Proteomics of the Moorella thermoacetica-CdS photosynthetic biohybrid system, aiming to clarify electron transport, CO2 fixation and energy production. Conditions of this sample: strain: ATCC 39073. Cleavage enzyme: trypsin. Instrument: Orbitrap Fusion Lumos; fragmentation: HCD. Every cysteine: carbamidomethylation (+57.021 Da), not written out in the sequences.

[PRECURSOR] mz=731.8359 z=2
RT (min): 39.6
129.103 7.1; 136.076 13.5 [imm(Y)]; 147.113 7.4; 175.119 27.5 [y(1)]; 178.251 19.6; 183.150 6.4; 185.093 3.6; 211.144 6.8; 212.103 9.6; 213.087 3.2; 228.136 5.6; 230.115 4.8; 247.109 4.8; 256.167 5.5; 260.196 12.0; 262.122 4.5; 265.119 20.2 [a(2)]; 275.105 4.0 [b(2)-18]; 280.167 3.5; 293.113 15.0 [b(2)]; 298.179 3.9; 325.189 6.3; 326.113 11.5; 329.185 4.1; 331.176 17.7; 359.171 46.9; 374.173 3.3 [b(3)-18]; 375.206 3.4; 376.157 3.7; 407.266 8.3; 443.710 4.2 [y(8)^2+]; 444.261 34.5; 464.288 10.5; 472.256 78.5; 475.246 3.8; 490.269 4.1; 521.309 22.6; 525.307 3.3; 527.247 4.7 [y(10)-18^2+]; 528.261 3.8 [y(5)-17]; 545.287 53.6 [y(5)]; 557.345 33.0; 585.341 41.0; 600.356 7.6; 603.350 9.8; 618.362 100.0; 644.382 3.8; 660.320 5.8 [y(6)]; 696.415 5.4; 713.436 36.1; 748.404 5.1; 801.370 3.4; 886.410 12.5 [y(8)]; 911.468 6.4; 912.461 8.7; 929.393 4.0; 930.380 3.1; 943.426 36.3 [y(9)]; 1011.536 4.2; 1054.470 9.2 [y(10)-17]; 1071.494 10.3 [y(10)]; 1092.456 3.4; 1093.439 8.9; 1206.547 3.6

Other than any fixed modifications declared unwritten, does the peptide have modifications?
No modifications to list.

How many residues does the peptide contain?
Its length is 13 residues.

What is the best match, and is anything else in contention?
#1 EYVQGPEDPAMAR 0.99

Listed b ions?
b2.

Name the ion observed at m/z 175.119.
What appears at m/z 175.119 is y(1), namely the last residue (R), charge 1+.

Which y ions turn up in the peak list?
y1, y5, y6, y8, y9 and y10.

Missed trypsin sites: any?
No, none.